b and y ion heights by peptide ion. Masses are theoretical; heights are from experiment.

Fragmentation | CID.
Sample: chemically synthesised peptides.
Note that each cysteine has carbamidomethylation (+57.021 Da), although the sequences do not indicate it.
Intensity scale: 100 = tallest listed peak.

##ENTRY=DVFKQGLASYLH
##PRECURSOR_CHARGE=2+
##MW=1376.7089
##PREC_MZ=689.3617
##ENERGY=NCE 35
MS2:
215.103 ... 4 b2
269.161 ... 12 y2
338.177 ... 1 b6²⁺
352.192 ... 1 y6²⁺
362.171 ... 9 b3
394.719 ... 1 b7²⁺
432.224 ... 13 y3
490.266 ... 9 b4
508.780 ... 33 y9²⁺
519.256 ... 33 y4
555.285 ... 2 b10²⁺
582.314 ... 100 y10²⁺
590.293 ... 42 y5
611.827 ... 1 b11²⁺
618.325 ... 30 b5
631.848 ... 45 y11²⁺
675.346 ... 4 b6
703.377 ... 10 y6
760.399 ... 78 y7
788.430 ... 15 b7
859.467 ... 18 b8
888.457 ... 43 y8
946.499 ... 13 b9
1016.552 ... 27 y9
1109.563 ... 15 b10
1163.621 ... 9 y10
1222.647 ... 72 b11

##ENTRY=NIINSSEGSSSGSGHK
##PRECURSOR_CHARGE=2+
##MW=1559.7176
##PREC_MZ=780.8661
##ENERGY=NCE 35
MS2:
228.134 ... 6 b2
284.172 ... 3 y2
341.193 ... 32 y3
341.218 ... 32 b3
428.225 ... 5 y4
455.261 ... 8 b4
466.707 ... 1 y10²⁺
485.247 ... 8 y5
510.223 ... 3 y11²⁺
542.293 ... 8 b5
572.279 ... 13 y6
610.761 ... 16 y13²⁺
629.325 ... 2 b6
659.311 ... 32 y7
667.303 ... 97 y14²⁺
707.813 ... 3 b15²⁺
723.845 ... 14 y15²⁺
746.343 ... 19 y8
758.368 ... 10 b7
803.364 ... 60 y9
815.389 ... 3 b8
902.421 ... 4 b9
932.407 ... 36 y10
989.453 ... 2 b10
1019.439 ... 31 y11
1106.471 ... 56 y12
1133.507 ... 1 b12
1220.514 ... 100 y13
1220.539 ... 100 b13
1333.598 ... 38 y14
1414.619 ... 12 b15

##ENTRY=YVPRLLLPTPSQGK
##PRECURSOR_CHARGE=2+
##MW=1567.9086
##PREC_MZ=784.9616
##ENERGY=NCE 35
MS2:
263.139 ... 3 b2
332.193 ... 3 y3
360.192 ... 1 b3
414.235 ... 1 y8²⁺
419.225 ... 4 y4
428.276 ... 1 b7²⁺
516.278 ... 35 y5
516.293 ... 35 b4
527.319 ... 3 y10²⁺
527.326 ... 3 b9²⁺
575.853 ... 2 b10²⁺
605.369 ... 6 y11²⁺
617.325 ... 8 y6
619.369 ... 5 b11²⁺
629.377 ... 4 b5
653.896 ... 100 y12²⁺
683.398 ... 11 b12²⁺
703.430 ... 12 y13²⁺
711.909 ... 8 b13²⁺
714.378 ... 72 y7
742.461 ... 41 b6
827.462 ... 35 y8
855.545 ... 99 b7
940.546 ... 5 y9
952.598 ... 4 b8
1053.630 ... 51 y10
1053.646 ... 51 b9
1150.698 ... 2 b10
1209.731 ... 2 y11
1237.730 ... 4 b11
1306.784 ... 12 y12
1365.789 ... 10 b12
1405.853 ... 1 y13
1422.810 ... 8 b13

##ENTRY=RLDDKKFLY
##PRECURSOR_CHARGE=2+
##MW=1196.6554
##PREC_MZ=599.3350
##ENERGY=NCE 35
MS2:
182.081 ... 1 y1
270.192 ... 1 b2
295.165 ... 4 y2
378.722 ... 8 b6²⁺
385.219 ... 9 b3
407.229 ... 1 y6²⁺
442.234 ... 2 y3
452.256 ... 15 b7²⁺
500.246 ... 57 b4
508.798 ... 100 b8²⁺
521.284 ... 3 y8²⁺
570.329 ... 5 y4
628.341 ... 8 b5
698.424 ... 14 y5
756.436 ... 18 b6
813.451 ... 5 y6
903.505 ... 5 b7
928.477 ... 1 y7
1016.589 ... 1 b8
1041.562 ... 1 y8

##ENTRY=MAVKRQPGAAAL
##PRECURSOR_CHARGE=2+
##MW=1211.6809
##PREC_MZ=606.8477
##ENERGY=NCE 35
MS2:
203.085 ... 14 b2
203.139 ... 14 y2
274.176 ... 3 y3
302.153 ... 11 b3
345.213 ... 2 y4
392.227 ... 1 y8²⁺
402.235 ... 3 y5
406.234 ... 6 b7²⁺
430.248 ... 4 b4
434.745 ... 4 b8²⁺
456.275 ... 20 y9²⁺
470.263 ... 36 b9²⁺
499.287 ... 30 y6
505.782 ... 77 b10²⁺
505.809 ... 77 y10²⁺
541.300 ... 100 b11²⁺
541.327 ... 100 y11²⁺
586.349 ... 14 b5
627.346 ... 2 y7
714.408 ... 35 b6
783.447 ... 27 y8
811.461 ... 4 b7
868.482 ... 3 b8
911.542 ... 17 y9
939.519 ... 12 b9
1010.556 ... 9 b10
1010.611 ... 9 y10
1081.594 ... 2 b11
1081.648 ... 2 y11

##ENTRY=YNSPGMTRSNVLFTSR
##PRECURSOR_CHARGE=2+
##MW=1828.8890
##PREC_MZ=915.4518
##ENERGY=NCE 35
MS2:
262.151 ... 3 y2
278.114 ... 9 b2
363.199 ... 14 y3
365.146 ... 6 b3
454.208 ... 2 b8²⁺
462.198 ... 1 b4
462.251 ... 1 y8²⁺
510.267 ... 29 y4
519.220 ... 1 b5
540.301 ... 6 y9²⁺
554.746 ... 2 b10²⁺
590.825 ... 5 y10²⁺
604.280 ... 4 b11²⁺
623.351 ... 39 y5
650.260 ... 2 b6
656.346 ... 7 y11²⁺
660.822 ... 2 b12²⁺
684.856 ... 6 y12²⁺
722.420 ... 15 y6
733.383 ... 100 y13²⁺
734.356 ... 15 b13²⁺
751.308 ... 7 b7
776.899 ... 47 y14²⁺
784.880 ... 4 b14²⁺
828.396 ... 2 b15²⁺
833.920 ... 7 y15²⁺
836.462 ... 23 y7
907.409 ... 98 b8
923.495 ... 56 y8
994.441 ... 7 b9
1079.596 ... 2 y9
1108.484 ... 15 b10
1180.643 ... 15 y10
1207.552 ... 29 b11
1311.684 ... 1 y11
1320.636 ... 45 b12
1368.705 ... 1 y12
1465.758 ... 1 y13
1467.705 ... 35 b13
1552.790 ... 3 y14
1568.753 ... 9 b14
1655.785 ... 21 b15

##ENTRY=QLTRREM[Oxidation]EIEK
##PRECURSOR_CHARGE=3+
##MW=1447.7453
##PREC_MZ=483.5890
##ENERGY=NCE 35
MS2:
195.123 ... 1 y3²⁺
242.150 ... 1 b2
250.153 ... 1 b4²⁺
333.162 ... 1 y5²⁺
343.198 ... 1 b3
392.725 ... 2 b6²⁺
397.684 ... 1 y6²⁺
466.243 ... 7 b7²⁺
475.734 ... 1 y7²⁺
499.299 ... 13 b4
518.282 ... 1 y4
553.785 ... 1 y8²⁺
587.306 ... 12 b9²⁺
604.309 ... 2 y9²⁺
651.827 ... 100 b10²⁺
655.400 ... 1 b5
660.851 ... 28 y10²⁺
665.317 ... 1 y5
784.442 ... 1 b6
794.360 ... 1 y6
931.478 ... 1 b7
950.461 ... 1 y7
1060.520 ... 1 b8
1173.604 ... 1 b9

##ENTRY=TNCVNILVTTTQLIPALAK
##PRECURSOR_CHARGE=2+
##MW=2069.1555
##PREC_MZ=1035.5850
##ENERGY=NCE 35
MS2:
331.234 ... 3 y3
376.129 ... 1 b3
402.271 ... 1 y4
475.197 ... 1 b4
499.324 ... 100 y5
528.327 ... 1 y10²⁺
589.240 ... 2 b5
612.408 ... 23 y6
628.385 ... 1 y12²⁺
702.324 ... 11 b6
725.492 ... 13 y7
741.469 ... 1 y14²⁺
798.490 ... 9 y15²⁺
815.408 ... 7 b7
848.024 ... 1 y16²⁺
853.551 ... 13 y8
914.476 ... 24 b8
928.040 ... 1 y17²⁺
954.598 ... 17 y9
985.061 ... 1 y18²⁺
1015.524 ... 7 b9
1055.646 ... 20 y10
1116.572 ... 4 b10
1156.694 ... 67 y11
1217.620 ... 4 b11
1255.762 ... 31 y12
1345.678 ... 5 b12
1368.846 ... 33 y13
1458.762 ... 19 b13
1481.930 ... 5 y14
1571.846 ... 76 b14
1595.973 ... 6 y15
1668.899 ... 1 b15
1695.042 ... 2 y16
1739.936 ... 2 b16
1853.020 ... 6 b17
1855.072 ... 1 y17
1924.057 ... 1 b18

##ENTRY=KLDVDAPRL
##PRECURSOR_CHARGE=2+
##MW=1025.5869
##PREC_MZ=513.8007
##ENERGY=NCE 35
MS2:
242.186 ... 9 b2
286.158 ... 3 b5²⁺
286.164 ... 3 y5²⁺
288.203 ... 1 y2
321.676 ... 1 b6²⁺
335.698 ... 1 y6²⁺
357.213 ... 15 b3
370.203 ... 1 b7²⁺
385.256 ... 13 y3
393.211 ... 1 y7²⁺
448.253 ... 12 b8²⁺
449.753 ... 1 y8²⁺
456.282 ... 100 b4
456.293 ... 100 y4
571.309 ... 81 b5
571.320 ... 81 y5
642.346 ... 5 b6
670.388 ... 35 y6
739.398 ... 1 b7
785.415 ... 91 y7
895.500 ... 2 b8
898.499 ... 54 y8

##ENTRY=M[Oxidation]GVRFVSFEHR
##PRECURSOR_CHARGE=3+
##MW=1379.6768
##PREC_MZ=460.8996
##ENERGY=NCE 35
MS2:
156.593 ... 6 y2²⁺
175.119 ... 14 y1
205.064 ... 4 b2
221.114 ... 2 y3²⁺
230.620 ... 3 b4²⁺
294.648 ... 23 y4²⁺
304.133 ... 20 b3
304.155 ... 20 b5²⁺
312.178 ... 41 y2
338.164 ... 44 y5²⁺
353.689 ... 19 b6²⁺
387.698 ... 7 y6²⁺
397.205 ... 21 b7²⁺
441.220 ... 58 y3
470.739 ... 2 b8²⁺
535.260 ... 7 b9²⁺
539.283 ... 21 y8²⁺
588.289 ... 56 y4
603.790 ... 15 b10²⁺
607.302 ... 18 b5
617.328 ... 27 y10²⁺
675.321 ... 100 y5
706.370 ... 26 b6
774.389 ... 3 y6
793.403 ... 14 b7
921.458 ... 1 y7
940.471 ... 3 b8
1069.514 ... 4 b9